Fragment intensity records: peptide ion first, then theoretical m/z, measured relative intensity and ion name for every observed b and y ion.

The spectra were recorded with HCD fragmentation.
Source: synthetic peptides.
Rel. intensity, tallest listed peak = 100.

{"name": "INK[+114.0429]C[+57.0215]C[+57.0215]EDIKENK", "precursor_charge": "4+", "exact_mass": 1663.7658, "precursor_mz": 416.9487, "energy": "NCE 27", "ions": [[316.192,100,"y5++"],[598.258,81,"y9++"],[479.887,35,"y10+++"],[517.901,33,"y11+++"],[719.327,26,"y10++"],[261.156,23,"y2"],[390.198,20,"y3"],[228.134,15,"b2"],[518.293,15,"y4"],[147.113,10,"y1"],[438.227,10,"y7++"],[631.377,10,"y5"],[746.404,9,"y6"],[875.447,7,"y7"],[373.706,6,"y6++"],[235.640,4,"b3++"],[259.650,4,"y4++"],[470.272,3,"b3"],[517.705,3,"b7++"],[1035.478,3,"y8"],[1195.508,3,"y9"],[399.174,2,"y9+++"],[460.192,2,"b6++"]]}

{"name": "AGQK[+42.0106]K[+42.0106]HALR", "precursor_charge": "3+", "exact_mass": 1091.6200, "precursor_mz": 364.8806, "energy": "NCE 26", "ions": [[511.299,100,"y8++"],[418.759,55,"y6++"],[496.299,44,"y4"],[666.405,27,"y5"],[359.240,26,"y3"],[129.066,17,"b2"],[333.706,17,"y5++"],[836.510,17,"y6"],[175.119,16,"y1"],[288.203,11,"y2"],[482.788,10,"y7++"],[248.653,8,"y4++"],[299.171,2,"b5++"],[734.394,2,"b6"],[427.230,1,"b4"]]}

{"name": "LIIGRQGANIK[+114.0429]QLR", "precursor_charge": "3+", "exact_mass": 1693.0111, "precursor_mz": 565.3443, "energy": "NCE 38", "ions": [[734.429,100,"y12++"],[677.887,23,"y11++"],[790.971,19,"y13++"],[658.399,10,"y4"],[175.119,7,"y1"],[227.175,7,"b2"],[416.262,5,"y3"],[1013.585,5,"y8"],[1141.644,4,"y9"],[885.526,3,"y6"],[923.542,3,"b9"],[649.376,2,"y10++"],[771.484,2,"y5"],[809.499,2,"b8"],[288.203,1,"y2"],[956.564,1,"y7"]]}

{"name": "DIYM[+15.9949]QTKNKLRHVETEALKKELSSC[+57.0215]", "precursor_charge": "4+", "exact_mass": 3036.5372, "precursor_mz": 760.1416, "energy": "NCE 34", "ions": [[179.048,100,"y1"],[266.081,31,"y2"],[229.118,18,"b2"],[392.182,7,"b3"],[723.334,7,"y6"],[937.483,7,"b15++"],[851.429,6,"y7"],[937.149,5,"y23+++"],[1037.523,5,"b17++"],[518.279,4,"y9++"],[772.904,4,"b12++"],[882.795,4,"y22+++"],[353.113,3,"y3"],[633.324,3,"y11++"],[704.374,3,"b11++"],[822.438,3,"b13++"],[1094.065,3,"b18++"],[426.218,2,"y7++"],[591.642,2,"b14+++"],[668.339,2,"b16+++"],[757.414,2,"y19+++"],[833.783,2,"y21+++"],[895.818,2,"b22+++"],[924.829,2,"b23+++"],[950.501,2,"y16++"],[964.513,2,"y8"],[1002.004,2,"b16++"],[1035.550,2,"y9"],[466.197,1,"y4"],[482.760,1,"y8++"],[582.800,1,"y10++"],[692.018,1,"b17+++"],[791.097,1,"y20+++"]]}

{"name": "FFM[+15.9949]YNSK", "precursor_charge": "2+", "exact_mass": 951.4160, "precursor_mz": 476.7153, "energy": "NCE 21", "ions": [[658.286,100,"y5"],[805.355,33,"y6"],[295.144,32,"b2"],[403.181,28,"y6++"],[511.251,27,"y4"],[442.180,11,"b3"],[234.145,5,"y2"],[348.188,5,"y3"],[147.113,3,"y1"],[329.647,2,"y5++"]]}

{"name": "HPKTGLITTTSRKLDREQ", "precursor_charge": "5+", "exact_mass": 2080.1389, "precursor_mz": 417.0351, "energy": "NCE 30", "ions": [[667.855,100,"y11++"],[566.807,97,"y9++"],[617.331,84,"y10++"],[516.283,45,"y8++"],[235.119,23,"b2"],[634.367,19,"b6"],[432.220,16,"y3"],[724.397,15,"y12++"],[147.076,13,"y1"],[547.247,13,"y4"],[317.687,11,"b6++"],[374.229,11,"b7++"],[445.572,11,"y11+++"],[616.350,8,"y16+++"],[363.214,7,"b3"],[411.890,7,"y10+++"],[521.283,6,"b5"],[788.426,6,"y6"],[464.262,5,"b4"],[232.634,4,"b4++"],[378.207,4,"y9+++"],[483.267,4,"y12+++"],[394.717,3,"y6++"],[424.753,3,"b8++"],[472.767,3,"y7++"],[261.145,2,"b5++"],[474.612,2,"b13+++"],[475.277,2,"b9++"],[539.969,2,"y14+++"],[317.187,1,"b9+++"],[330.669,1,"y5++"],[344.525,1,"y8+++"]]}

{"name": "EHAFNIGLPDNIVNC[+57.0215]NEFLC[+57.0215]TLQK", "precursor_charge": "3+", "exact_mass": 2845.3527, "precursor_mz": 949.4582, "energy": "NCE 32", "ions": [[882.447,100,"b8"],[649.334,46,"y5"],[1426.645,40,"y11"],[769.363,33,"b7"],[909.486,29,"y7"],[762.418,28,"y6"],[712.341,27,"b6"],[1208.569,25,"b11"],[489.303,23,"y4"],[338.146,21,"b3"],[1152.572,19,"y9"],[267.109,18,"b2"],[1525.714,18,"y12"],[599.257,16,"b5"],[1312.602,15,"y10"],[1038.529,13,"y8"],[275.171,12,"y2"],[388.255,12,"y3"],[661.330,12,"b12++"],[1321.654,12,"b12"],[485.214,10,"b4"],[147.113,9,"y1"],[1420.722,6,"b13"],[604.788,5,"b11++"],[982.964,5,"y16++"],[1039.506,5,"y17++"],[1094.526,5,"b10"],[385.185,3,"b7++"],[1534.765,3,"b14"],[441.727,2,"b8++"],[713.826,2,"y11++"],[969.444,2,"b17++"]]}

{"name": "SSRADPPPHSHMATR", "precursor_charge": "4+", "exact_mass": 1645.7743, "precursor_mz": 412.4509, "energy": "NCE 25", "ions": [[517.237,100,"b5"],[377.522,68,"y10+++"],[468.727,34,"y8++"],[345.171,11,"y9+++"],[614.289,11,"b6"],[420.201,10,"y7++"],[702.335,8,"y6"],[565.780,7,"y10++"],[307.648,6,"b6++"],[259.122,5,"b5++"],[347.204,5,"y3"],[478.244,5,"y4"],[615.303,5,"y5"],[308.155,3,"y5++"],[351.671,3,"y6++"],[356.175,3,"b7++"],[520.588,1,"y14+++"],[839.394,1,"y7"],[936.447,1,"y8"]]}

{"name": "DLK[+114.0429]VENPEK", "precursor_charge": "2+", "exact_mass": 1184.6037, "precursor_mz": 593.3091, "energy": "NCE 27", "ions": [[715.362,100,"y6"],[479.254,87,"y7++"],[471.256,62,"b3"],[616.294,43,"y5"],[957.500,35,"y7"],[373.208,29,"y3"],[487.251,21,"y4"],[535.796,21,"y8++"],[570.325,14,"b4"],[147.113,8,"y1"],[229.118,8,"b2"],[699.367,6,"b5"],[813.410,6,"b6"],[276.155,3,"y2"],[1039.505,3,"b8"]]}